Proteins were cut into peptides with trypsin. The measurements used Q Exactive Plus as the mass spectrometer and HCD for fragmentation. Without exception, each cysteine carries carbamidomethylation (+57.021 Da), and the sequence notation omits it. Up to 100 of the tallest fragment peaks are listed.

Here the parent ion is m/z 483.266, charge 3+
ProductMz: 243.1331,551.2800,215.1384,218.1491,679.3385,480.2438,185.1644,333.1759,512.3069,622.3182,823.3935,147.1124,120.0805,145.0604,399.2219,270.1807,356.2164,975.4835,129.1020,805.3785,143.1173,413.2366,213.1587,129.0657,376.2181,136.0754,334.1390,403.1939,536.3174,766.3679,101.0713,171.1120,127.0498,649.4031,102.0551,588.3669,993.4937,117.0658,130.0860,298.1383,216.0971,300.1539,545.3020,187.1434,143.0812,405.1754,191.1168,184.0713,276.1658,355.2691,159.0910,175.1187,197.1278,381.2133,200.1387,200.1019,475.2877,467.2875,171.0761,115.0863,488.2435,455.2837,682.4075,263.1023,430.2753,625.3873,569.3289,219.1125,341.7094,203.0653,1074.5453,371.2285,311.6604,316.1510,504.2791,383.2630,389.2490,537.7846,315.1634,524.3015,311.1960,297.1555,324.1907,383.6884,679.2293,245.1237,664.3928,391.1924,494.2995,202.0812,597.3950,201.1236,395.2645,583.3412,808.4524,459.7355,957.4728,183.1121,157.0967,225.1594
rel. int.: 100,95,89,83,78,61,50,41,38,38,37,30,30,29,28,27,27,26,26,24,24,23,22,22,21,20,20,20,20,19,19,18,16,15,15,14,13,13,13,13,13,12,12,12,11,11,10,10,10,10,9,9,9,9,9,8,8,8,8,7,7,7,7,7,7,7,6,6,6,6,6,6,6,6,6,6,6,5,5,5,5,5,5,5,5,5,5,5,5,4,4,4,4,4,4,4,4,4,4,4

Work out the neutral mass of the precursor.
1446.776 Da [(m/z − 1.00728) × 3].

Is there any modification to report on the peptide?
No modifications to list.

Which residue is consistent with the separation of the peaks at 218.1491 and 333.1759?
The gap equals 115.0268 and corresponds to aspartate (D), which has a residue mass of 115.0269.

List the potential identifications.
LEIVGLGSGAAFDAK (confident)

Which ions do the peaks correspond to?
243.1331  b2
551.2800  y5
215.1384  a2
218.1491  y2
679.3385  y7
480.2438  y4
185.1644  internal-IV-CO
333.1759  y3
512.3069  b5
622.3182  y6
823.3935  y9
147.1124  y1
120.0805  immonium F
145.0604  internal-GS
399.2219  internal-EIVG
270.1807  internal-IVG
356.2164  b3
975.4835  y11-H2O
129.1020  y1-H2O
805.3785  y9-H2O
143.1173  internal-GL-CO
213.1587  internal-IV
129.0657  internal-GA
334.1390  internal-AFD
403.1939  y9-H2O²⁺
766.3679  y8
101.0713  internal-GA-CO
171.1120  internal-GL
127.0498  internal-GS-H2O
102.0551  immonium E
993.4937  y11
117.0658  internal-GS-CO
130.0860  y1-NH3
216.0971  internal-SGA
143.0812  internal-AA
405.1754  internal-AAFD
191.1168  internal-AF-CO
184.0713  internal-GSG-H2O
200.1387  y2-H2O
200.1019  internal-GAA
115.0863  internal-AA-CO
488.2435  y11-H2O²⁺
455.2837  b4
682.4075  b7
263.1023  internal-FD
625.3873  b6
219.1125  internal-AF
1074.5453  y12-H2O
311.6604  y6²⁺
316.1510  y3-NH3
383.2630  internal-IVGL
537.7846  y12-H2O²⁺
315.1634  y3-H2O
383.6884  y8²⁺
664.3928  b7-H2O
494.2995  b5-H2O
202.0812  internal-GSG
597.3950  a6
201.1236  y2-NH3
808.4524  b9-H2O
459.7355  y10-H2O²⁺
157.0967  internal-VG